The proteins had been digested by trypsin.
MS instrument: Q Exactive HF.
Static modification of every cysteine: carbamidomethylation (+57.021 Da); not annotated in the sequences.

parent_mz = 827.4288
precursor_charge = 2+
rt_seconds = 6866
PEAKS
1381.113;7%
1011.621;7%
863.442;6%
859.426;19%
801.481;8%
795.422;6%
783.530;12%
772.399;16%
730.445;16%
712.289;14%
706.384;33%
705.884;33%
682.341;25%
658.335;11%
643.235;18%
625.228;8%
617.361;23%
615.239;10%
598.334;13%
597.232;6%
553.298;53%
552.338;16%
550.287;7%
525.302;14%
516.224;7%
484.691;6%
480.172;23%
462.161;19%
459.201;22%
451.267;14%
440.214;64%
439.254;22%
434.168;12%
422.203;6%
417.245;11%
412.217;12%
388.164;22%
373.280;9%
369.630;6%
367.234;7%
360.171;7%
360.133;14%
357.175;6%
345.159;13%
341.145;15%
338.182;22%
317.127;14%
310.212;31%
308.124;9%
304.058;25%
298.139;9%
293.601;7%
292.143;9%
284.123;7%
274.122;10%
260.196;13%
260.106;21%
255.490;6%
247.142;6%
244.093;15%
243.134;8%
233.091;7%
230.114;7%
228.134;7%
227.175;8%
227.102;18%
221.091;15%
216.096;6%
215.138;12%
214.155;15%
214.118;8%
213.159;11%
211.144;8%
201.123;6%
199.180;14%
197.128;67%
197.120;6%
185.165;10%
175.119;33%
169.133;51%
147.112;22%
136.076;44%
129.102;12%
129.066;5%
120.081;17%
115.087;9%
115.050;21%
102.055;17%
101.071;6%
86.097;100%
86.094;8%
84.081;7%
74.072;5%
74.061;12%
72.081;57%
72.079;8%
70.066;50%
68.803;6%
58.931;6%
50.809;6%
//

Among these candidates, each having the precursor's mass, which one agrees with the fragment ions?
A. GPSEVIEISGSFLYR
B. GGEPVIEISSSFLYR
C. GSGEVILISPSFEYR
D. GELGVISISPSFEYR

(B)
The b and y ions that match come to 4 for A, 14 for B, 2 for C and 3 for D.

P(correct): 99%
Labelled peaks: 70.066 = imm. P; 72.081 = imm. V; 86.097 = imm. L/I; 102.055 = imm. E; 115.050 = b2; 120.081 = imm. F; 136.076 = imm. Y; 175.119 = y1; 216.096 = a3; 244.093 = b3; 284.123 = int GEP; 310.212 = int PVI; 338.182 = y2; 341.145 = b4; 412.217 = a5; 422.203 = b5-H2O; 439.254 = int EPVI; 440.214 = b5; 451.267 = y3; 525.302 = a6; 552.338 = int PVIEI; 553.298 = b6; 598.334 = y4; 682.341 = b7; 705.884 = y12^2; 706.384 = y12^2 isotope; 772.399 = y6; 795.422 = b8; 859.426 = y7